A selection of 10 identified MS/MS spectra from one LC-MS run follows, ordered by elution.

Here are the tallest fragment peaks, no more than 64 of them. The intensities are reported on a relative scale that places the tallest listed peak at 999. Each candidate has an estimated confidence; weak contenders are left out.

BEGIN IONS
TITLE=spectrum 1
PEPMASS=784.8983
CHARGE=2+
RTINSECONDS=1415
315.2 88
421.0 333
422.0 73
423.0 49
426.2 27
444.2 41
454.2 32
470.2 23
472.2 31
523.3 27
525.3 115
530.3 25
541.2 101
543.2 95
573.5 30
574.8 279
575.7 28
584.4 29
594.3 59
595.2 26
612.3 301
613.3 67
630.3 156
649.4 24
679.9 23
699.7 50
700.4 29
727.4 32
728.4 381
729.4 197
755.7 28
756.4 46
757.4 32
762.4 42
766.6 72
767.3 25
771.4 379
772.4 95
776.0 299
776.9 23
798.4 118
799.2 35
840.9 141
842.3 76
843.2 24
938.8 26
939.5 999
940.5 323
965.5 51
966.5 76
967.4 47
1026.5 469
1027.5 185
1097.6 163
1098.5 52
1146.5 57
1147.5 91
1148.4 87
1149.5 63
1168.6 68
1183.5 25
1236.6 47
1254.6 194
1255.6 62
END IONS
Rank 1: VATEAASPAPGSGSAPAK
Confidence: 99%
Calculated monoisotopic mass: 1567.7842 Da
Backbone bonds with an ion: 10 of 17
Precursor neutral mass: 1567.782 Da
Peak labels: 315.2 = y3, 530.3 = y6, 771.4 = y9, 939.5 = y11, 470.2 = y11++, 1026.5 = y12, 1097.6 = y13, 1168.6 = y14, 649.4 = y15++, 472.2 = b5, 543.2 = b6, 630.3 = b7, 727.4 = b8, 798.4 = b9, 1183.5 = b14, 1254.6 = b15, 454.2 = b5-H2O, 525.3 = b6-H2O, 612.3 = b7-H2O, 1236.6 = b15-H2O, 444.2 = a5, 776.0 = precursor-H2O++, 772.4 = y9 13C, 799.2 = b9 13C, 940.5 = y11 13C, 1027.5 = y12 13C, 1098.5 = y13 13C, 1255.6 = b15 13C

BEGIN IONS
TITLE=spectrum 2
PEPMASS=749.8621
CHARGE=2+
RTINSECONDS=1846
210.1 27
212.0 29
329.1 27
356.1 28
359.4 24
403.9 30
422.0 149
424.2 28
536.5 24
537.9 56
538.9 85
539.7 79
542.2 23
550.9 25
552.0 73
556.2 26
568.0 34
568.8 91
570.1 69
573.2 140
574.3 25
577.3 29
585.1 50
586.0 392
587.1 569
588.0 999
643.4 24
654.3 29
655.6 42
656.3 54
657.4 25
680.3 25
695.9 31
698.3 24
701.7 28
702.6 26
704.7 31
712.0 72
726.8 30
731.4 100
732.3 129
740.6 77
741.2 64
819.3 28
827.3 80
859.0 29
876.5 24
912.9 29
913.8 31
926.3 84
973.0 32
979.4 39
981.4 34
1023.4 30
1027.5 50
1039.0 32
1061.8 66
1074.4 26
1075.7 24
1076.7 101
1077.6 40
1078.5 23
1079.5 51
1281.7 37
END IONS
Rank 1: AAEAEAHFVPEEAK
Confidence: 90%
Calculated monoisotopic mass: 1497.7100 Da
Backbone bonds with an ion: 6 of 13
Precursor neutral mass: 1497.710 Da
Peak labels: 573.2 = y5, 819.3 = y7, 1027.5 = y9, 680.3 = b7, 827.3 = b8, 926.3 = b9, 1023.4 = b10, 1281.7 = b12, 329.1 = y3-H2O, 556.2 = y5-NH3, 654.3 = y6-H2O, 574.3 = y5 13C

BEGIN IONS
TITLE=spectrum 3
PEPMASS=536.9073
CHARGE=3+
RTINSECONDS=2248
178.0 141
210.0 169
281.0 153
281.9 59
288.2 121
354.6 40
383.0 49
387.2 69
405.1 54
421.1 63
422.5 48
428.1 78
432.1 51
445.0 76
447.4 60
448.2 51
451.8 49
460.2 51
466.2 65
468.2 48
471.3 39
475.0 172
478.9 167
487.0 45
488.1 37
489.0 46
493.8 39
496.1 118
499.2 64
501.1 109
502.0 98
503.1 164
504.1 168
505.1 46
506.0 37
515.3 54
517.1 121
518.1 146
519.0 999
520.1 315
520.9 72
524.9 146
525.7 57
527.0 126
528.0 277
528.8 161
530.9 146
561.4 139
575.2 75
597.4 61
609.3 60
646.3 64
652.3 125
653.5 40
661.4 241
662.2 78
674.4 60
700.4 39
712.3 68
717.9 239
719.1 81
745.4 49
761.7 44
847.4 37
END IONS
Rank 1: SSLQDHFSSC(cam)GDIR
Confidence: 90%
Calculated monoisotopic mass: 1607.6998 Da
Backbone bonds with an ion: 4 of 13
Precursor neutral mass: 1607.700 Da
Peak labels: 460.2 = y4, 471.3 = y8++, 597.4 = y10++, 451.8 = b8++, 288.2 = y2 or b3, 652.3 = b12-H2O++ or y11-H2O++, 661.4 = b12++ or y11++, 717.9 = y12++ or b13++

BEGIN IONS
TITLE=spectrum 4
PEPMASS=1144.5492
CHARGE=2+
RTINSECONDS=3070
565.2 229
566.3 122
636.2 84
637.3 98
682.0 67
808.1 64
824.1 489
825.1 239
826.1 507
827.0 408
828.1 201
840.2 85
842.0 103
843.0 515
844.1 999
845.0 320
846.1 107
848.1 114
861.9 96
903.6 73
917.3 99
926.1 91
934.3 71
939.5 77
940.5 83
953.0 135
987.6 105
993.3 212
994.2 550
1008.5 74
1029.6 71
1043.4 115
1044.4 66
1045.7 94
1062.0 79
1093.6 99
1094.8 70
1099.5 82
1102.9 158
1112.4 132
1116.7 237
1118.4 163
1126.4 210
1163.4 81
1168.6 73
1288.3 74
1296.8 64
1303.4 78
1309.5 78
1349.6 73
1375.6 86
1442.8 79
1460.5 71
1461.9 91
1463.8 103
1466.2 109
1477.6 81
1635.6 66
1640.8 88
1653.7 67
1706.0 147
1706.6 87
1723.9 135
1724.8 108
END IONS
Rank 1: GFQTTLYQGNGGGANSVAPGYTK
Confidence: 90%
Calculated monoisotopic mass: 2287.0869 Da
Backbone bonds with an ion: 5 of 22
Precursor neutral mass: 2287.084 Da
Peak labels: 565.2 = y5, 636.2 = y6, 1349.6 = y15, 1477.6 = y16, 1640.8 = y17, 939.5 = b8, 1723.9 = b18, 1460.5 = y16-NH3, 1093.6 = b10-NH3, 1635.6 = b17-NH3, 1706.6 = b18-NH3, 1724.8 = b18 13C

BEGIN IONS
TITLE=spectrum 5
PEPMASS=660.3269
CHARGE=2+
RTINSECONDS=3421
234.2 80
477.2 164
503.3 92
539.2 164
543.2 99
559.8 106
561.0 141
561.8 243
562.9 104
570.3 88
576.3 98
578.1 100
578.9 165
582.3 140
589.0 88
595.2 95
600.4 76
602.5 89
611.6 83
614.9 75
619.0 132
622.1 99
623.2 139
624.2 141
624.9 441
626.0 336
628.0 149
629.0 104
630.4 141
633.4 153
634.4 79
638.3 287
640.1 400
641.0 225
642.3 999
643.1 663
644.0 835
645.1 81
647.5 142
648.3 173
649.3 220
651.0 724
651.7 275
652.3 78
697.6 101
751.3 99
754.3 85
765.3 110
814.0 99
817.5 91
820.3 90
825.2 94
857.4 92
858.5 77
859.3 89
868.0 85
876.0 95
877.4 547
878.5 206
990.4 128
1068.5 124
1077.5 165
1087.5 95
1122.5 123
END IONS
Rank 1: ELSIGDEVGWSK
Confidence: 99%
Calculated monoisotopic mass: 1318.6405 Da
Backbone bonds with an ion: 7 of 11
Precursor neutral mass: 1318.639 Da
Peak labels: 234.2 = y2, 477.2 = y4, 576.3 = y5, 820.3 = y7, 877.4 = y8, 990.4 = y9, 1077.5 = y10, 539.2 = y10++, 859.3 = y8-H2O, 1068.5 = b10-H2O, 651.0 = precursor-H2O++, 878.5 = y8 13C

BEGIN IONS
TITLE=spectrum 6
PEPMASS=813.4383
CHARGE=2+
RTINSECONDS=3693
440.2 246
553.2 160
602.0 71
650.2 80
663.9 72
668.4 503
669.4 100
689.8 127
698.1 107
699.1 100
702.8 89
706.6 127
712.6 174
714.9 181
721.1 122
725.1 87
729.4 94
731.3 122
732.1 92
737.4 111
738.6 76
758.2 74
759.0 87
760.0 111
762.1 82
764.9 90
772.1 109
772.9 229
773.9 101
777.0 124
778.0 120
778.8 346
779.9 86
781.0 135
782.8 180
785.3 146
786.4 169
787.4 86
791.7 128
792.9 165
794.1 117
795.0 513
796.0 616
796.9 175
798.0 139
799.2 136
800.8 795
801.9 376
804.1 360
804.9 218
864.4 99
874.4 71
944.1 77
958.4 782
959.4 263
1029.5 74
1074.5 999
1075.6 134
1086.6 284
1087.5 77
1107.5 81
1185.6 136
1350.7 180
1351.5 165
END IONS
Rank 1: VELVVGAPGGGPDFVGR
Confidence: 90%
Calculated monoisotopic mass: 1624.8573 Da
Backbone bonds with an ion: 4 of 16
Precursor neutral mass: 1624.862 Da
Peak labels: 958.4 = y10, 1029.5 = y11, 1086.6 = y12, 1185.6 = y13, 668.4 = b7, 650.2 = b7-H2O, 669.4 = b7 13C, 959.4 = y10 13C, 1087.5 = y12 13C

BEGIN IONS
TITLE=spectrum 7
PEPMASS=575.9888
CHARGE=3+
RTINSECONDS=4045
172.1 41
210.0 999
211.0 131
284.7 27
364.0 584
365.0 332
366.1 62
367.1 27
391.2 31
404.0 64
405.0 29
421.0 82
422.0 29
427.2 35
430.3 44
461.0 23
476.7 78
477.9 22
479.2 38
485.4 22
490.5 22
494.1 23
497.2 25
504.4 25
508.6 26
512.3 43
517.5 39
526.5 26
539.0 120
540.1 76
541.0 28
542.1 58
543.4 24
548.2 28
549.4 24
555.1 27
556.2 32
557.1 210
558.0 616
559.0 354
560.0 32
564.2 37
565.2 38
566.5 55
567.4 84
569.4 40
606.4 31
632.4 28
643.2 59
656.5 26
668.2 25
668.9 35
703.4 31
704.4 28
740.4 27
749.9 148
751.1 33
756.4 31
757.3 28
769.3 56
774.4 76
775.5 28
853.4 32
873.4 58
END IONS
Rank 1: SQDLAQPLVAAQIPFK
Confidence: 90%
Calculated monoisotopic mass: 1724.9461 Da
Backbone bonds with an ion: 8 of 15
Precursor neutral mass: 1724.945 Da
Peak labels: 391.2 = y3, 504.4 = y4, 632.4 = y5, 703.4 = y6, 774.4 = y7, 873.4 = y8, 643.2 = b6, 740.4 = b7, 853.4 = b8, 539.0 = b11-H2O++, 775.5 = y7 13C

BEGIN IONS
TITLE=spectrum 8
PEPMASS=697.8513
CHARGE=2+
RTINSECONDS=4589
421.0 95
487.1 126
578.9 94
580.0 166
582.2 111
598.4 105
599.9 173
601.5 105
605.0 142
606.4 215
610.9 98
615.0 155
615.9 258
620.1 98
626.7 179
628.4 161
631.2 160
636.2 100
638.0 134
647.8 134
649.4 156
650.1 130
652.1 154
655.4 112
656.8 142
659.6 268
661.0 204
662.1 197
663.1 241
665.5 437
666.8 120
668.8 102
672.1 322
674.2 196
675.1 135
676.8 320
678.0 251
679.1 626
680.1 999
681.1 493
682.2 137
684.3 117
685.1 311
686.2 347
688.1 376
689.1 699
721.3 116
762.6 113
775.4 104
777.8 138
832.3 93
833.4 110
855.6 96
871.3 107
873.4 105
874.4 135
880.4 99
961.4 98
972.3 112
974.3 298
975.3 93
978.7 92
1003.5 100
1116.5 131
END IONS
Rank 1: DYLEVTWAELR
Confidence: 90%
Calculated monoisotopic mass: 1393.6878 Da
Backbone bonds with an ion: 5 of 10
Precursor neutral mass: 1393.688 Da
Peak labels: 674.2 = y5, 775.4 = y6, 874.4 = y7, 1003.5 = y8, 1116.5 = y9, 721.3 = b6, 689.1 = precursor-H2O++

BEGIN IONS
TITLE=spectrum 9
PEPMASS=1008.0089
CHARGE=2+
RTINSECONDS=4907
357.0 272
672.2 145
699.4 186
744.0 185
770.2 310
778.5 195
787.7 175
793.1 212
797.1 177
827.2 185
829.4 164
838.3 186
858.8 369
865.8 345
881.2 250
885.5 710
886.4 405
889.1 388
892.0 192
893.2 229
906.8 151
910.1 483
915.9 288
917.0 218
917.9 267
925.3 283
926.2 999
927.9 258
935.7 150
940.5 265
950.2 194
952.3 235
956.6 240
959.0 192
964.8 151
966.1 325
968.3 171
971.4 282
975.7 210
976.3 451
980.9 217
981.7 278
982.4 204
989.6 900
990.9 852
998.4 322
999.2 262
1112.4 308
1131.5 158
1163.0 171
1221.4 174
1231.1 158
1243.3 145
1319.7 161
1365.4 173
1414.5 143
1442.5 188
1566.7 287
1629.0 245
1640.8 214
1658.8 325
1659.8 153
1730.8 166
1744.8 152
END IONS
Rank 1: VWTWDDTLIDAGGEVPLK
Confidence: 90%
Calculated monoisotopic mass: 2014.0048 Da
Backbone bonds with an ion: 7 of 17
Precursor neutral mass: 2014.003 Da
Peak labels: 357.0 = y3, 699.4 = y7, 770.2 = y8, 885.5 = y9, 998.4 = y10, 1442.5 = y14, 865.8 = y16++, 1658.8 = b15, 1112.4 = b9-H2O, 1640.8 = b15-H2O, 886.4 = y9 13C, 1659.8 = b15 13C

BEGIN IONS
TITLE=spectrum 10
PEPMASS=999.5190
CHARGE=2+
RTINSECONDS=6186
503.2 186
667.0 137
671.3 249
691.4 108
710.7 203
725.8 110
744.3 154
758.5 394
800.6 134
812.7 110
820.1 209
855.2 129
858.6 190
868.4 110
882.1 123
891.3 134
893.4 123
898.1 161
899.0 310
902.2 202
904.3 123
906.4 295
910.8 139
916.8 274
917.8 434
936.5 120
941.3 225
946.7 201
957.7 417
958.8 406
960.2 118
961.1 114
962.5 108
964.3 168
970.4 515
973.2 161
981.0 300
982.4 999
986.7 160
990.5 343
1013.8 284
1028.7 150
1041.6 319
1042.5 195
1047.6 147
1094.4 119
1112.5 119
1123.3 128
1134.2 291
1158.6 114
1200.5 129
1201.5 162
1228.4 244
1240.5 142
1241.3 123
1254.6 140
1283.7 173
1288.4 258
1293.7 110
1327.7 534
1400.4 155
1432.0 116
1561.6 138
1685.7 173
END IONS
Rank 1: (ac)-MDITQILLAAQSPDGNLR
Confidence: 90%
Calculated monoisotopic mass: 1997.0252 Da
Backbone bonds with an ion: 7 of 17
Precursor neutral mass: 1997.023 Da
Peak labels: 671.3 = y6, 758.5 = y7, 957.7 = y9, 1028.7 = y10, 1254.6 = y12, 503.2 = b4, 744.3 = b6, 970.4 = b8, 1041.6 = b9, 1112.5 = b10, 1240.5 = b11, 1327.7 = b12, 868.4 = y8-H2O, 990.5 = precursor-H2O++, 1042.5 = b9 13C

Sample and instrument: Digestion enzyme: trypsin. Fragmentation mode: CID. Fragments were measured at unit resolution, so match them within 0.5 m/z.